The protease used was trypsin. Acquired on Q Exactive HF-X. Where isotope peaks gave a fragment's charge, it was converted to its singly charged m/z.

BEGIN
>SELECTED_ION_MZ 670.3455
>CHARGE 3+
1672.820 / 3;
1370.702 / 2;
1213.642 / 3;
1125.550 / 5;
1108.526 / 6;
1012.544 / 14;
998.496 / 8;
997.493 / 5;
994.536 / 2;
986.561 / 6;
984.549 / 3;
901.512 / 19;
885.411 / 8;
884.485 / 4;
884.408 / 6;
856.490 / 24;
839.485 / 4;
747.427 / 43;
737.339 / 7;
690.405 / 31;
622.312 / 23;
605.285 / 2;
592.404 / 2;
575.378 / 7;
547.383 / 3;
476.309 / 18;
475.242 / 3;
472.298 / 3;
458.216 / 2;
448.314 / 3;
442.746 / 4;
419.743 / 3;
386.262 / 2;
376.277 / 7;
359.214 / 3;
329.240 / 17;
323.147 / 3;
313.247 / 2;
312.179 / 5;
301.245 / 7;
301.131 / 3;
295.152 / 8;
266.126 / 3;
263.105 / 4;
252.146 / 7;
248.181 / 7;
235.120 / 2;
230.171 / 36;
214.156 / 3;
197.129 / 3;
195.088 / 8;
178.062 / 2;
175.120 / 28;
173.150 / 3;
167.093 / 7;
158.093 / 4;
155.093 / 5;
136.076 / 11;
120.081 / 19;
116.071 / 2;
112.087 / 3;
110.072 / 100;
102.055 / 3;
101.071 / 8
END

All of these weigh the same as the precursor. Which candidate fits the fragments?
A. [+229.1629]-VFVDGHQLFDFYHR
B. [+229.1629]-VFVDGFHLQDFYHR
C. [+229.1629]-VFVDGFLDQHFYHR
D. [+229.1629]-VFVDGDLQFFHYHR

(A)

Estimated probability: 99%
Fragment ions: 175.120 (y1) | 312.179 (y2) | 475.242 (y3) | 622.312 (y4) | 737.339 (y5) | 884.408 (y6) | 997.493 (y7) | 1125.550 (y8) | 329.240 (b1) | 476.309 (b2) | 575.378 (b3) | 690.405 (b4) | 747.427 (b5) | 884.485 (b6) | 442.746 (b6 2+) | 1012.544 (b7) | 158.093 (y1-NH3) | 295.152 (y2-NH3) | 458.216 (y3-NH3) | 605.285 (y4-NH3) | 1108.526 (y8-NH3) | 994.536 (b7-H2O) | 1370.702 (b10-NH3) | 301.245 (a1) | 448.314 (a2) | 547.383 (a3) | 856.490 (a6) | 984.549 (a7) | 167.093 (internal-GH-CO) | 195.088 (internal-GH) | 263.105 (internal-FD) | 266.126 (internal-HQ) | 301.131 (internal-YH) | 323.147 (internal-GHQ) | 101.071 (immonium Q) | 110.072 (immonium H) | 112.087 (immonium R-NH3) | 120.081 (immonium F) | 136.076 (immonium Y) | 230.171 (tag ion)